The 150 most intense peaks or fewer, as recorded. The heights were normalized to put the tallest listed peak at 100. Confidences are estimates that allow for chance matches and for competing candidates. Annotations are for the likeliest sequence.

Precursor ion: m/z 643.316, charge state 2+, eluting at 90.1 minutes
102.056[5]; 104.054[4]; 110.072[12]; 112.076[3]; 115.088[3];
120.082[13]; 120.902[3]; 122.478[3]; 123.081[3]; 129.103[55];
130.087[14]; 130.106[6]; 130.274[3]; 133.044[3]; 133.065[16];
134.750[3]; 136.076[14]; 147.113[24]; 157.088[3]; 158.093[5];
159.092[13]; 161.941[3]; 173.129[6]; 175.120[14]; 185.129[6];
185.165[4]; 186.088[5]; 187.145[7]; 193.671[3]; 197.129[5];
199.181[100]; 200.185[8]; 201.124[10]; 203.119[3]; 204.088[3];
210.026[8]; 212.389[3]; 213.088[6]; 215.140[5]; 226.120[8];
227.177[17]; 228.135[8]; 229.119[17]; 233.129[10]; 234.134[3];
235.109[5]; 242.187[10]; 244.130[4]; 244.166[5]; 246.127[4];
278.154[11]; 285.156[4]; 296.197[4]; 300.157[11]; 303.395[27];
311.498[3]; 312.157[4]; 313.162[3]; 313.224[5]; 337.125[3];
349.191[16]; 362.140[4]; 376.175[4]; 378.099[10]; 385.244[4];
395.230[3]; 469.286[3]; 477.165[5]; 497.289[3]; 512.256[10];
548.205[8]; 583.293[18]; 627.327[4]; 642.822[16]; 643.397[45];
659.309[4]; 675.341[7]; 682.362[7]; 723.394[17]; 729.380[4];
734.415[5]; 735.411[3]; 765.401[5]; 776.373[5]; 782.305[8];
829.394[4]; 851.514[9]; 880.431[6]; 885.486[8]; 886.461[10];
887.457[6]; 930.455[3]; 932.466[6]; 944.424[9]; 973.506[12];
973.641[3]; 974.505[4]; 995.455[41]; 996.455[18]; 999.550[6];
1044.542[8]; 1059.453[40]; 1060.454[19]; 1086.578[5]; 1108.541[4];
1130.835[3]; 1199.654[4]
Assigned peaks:
- y1, 147.113
- y2, 278.154
- y3, 349.191
- y4, 512.256
- y5, 583.293
- y6, 682.362
- y7, 829.394
- y8, 944.424
- y9, 1059.453
- b2, 227.177
- y1-H2O, 129.103
- y1-NH3, 130.087
- y7-CH4SO, 765.401
- y8-CH4SO, 880.431
- y9-CH4SO, 995.455
- y10-CH4SO, 1108.541
- a2, 199.181
- int(DM[+15.9949]V), 362.140
- int(DDM[+15.9949]), 378.099
- int(DDM[+15.9949]V), 477.165
- M immonium, 104.054
- Y immonium, 136.076
- y1-H2O 13C, 130.106
- a2 13C, 200.185
- y9-CH4SO 13C, 996.455
- y9 13C, 1060.454
Best hit: LIDDM[+15.9949]VAYAMK, secure, 99%
PTMs: oxidation on M5
Molecular formula: C56H92N12O18S2
Theoretical neutral mass: 1284.6094 Da
Intensity explained: 46%
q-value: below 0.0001
Precursor neutral mass: 1284.617 Da

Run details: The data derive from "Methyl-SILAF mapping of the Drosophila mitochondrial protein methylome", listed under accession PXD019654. Sample organism: Drosophila melanogaster. Proteolysis: trypsin. Fragmentation method: HCD.